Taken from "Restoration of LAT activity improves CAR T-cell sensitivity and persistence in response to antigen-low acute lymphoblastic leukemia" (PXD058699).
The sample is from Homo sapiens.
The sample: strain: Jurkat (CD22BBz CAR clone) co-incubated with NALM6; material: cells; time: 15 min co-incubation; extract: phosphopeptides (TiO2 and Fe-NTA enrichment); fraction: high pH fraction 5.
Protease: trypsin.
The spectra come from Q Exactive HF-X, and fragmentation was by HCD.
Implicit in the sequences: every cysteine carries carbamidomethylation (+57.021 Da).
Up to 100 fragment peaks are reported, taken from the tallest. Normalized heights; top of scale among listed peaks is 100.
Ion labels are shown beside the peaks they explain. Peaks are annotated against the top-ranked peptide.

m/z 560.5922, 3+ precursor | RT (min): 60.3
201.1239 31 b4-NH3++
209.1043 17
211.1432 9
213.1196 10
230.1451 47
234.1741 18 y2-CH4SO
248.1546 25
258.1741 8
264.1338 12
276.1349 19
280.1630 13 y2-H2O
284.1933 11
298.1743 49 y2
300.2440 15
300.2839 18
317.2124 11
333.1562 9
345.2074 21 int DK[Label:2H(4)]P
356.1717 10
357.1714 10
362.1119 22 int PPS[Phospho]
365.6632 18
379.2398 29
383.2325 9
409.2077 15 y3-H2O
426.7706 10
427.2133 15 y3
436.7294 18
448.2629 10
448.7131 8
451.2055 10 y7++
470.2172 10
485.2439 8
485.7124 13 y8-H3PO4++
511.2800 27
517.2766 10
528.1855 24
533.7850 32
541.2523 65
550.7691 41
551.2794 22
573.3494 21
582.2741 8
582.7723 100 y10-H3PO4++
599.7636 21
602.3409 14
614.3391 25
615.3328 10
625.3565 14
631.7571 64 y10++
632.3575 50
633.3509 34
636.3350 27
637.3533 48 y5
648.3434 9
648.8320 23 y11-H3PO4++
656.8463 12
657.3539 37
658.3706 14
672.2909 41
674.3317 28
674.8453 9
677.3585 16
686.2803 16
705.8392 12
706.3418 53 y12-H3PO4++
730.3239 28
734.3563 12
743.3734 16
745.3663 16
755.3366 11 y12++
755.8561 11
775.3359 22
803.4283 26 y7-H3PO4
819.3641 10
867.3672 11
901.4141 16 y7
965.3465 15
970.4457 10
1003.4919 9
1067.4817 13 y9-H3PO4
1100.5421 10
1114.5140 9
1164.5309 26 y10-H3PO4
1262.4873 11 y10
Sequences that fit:
  AVDK[Label:2H(4)]PPS[Phospho]PS[Phospho]PIEM[Oxidation]K[Label:2H(4)], 0.99
Calculated mass: 1678.7530 Da
Explained intensity: 34%
Cleavages seen: 6 of 13
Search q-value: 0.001
Protein's organism: Homo sapiens
Observed mass: 1678.755 Da